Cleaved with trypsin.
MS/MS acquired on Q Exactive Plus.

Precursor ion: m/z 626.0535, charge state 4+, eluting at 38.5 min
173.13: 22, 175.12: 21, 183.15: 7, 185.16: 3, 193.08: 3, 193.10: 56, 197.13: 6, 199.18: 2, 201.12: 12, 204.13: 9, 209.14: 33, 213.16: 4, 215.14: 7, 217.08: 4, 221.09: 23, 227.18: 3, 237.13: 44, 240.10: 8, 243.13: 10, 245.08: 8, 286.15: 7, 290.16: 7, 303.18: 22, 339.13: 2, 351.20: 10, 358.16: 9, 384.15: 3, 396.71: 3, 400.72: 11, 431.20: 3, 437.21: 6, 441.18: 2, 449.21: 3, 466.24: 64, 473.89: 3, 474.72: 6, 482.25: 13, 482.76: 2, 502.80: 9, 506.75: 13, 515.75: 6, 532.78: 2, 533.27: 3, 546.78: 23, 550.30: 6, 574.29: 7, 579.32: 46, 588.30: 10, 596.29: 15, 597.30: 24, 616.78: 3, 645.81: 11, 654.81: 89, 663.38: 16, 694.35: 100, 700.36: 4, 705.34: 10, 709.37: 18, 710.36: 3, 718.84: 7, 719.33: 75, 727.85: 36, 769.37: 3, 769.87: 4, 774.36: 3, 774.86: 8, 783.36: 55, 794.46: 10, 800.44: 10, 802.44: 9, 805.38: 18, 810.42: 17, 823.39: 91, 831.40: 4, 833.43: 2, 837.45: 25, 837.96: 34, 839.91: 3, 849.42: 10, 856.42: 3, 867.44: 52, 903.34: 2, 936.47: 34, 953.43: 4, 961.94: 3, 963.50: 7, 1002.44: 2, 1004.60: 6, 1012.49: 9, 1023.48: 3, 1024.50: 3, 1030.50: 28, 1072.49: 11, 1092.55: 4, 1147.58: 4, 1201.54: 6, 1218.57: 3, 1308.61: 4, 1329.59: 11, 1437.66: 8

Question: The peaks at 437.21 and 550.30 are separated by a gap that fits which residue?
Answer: The observed gap, 113.09, agrees with the residue mass of leucine or isoleucine (L/I), 113.08.

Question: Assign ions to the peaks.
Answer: y1+ 175.12 | y2+ 303.18 | y3+ 466.24 | y4+ 579.32 | y4++ 290.16 | y5+ 694.35 | y6+ 823.39 | y7+ 936.47 | y11++ 705.34 | b2+ 237.13 | b4+ 437.21 | b5+ 550.30 | b6+ 663.38 | b7+ 800.44 | b7++ 400.72 | b8+ 963.50 | b9+ 1092.55 | b9++ 546.78 | b10++ 597.30 | b11+ 1308.61 | b11++ 654.81 | b12+ 1437.66 | b12++ 719.33 | b13++ 783.36 | b14++ 839.91 | b16++ 961.94 | y2-NH3+ 286.15 | y3-NH3+ 449.21 | y6-H2O+ 805.38 | b10-H2O++ 588.30 | b11-H2O++ 645.81 | b13-H2O++ 774.36 | b13-NH3++ 774.86 | b14-NH3++ 831.40 | b16-NH3++ 953.43 | a2+ 209.14 | int LL-CO 199.18 | int EL-CO 215.14 | int TD 217.08 | int LL 227.18 | int EL 243.13 | int DE 245.08 | int LED 358.16

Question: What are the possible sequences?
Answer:
- HVAELLHYETDEQLEDLYQR - 99%

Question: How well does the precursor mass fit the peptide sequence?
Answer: The theoretical value, m/z 626.0540, yields a relative error of -0.9 ppm.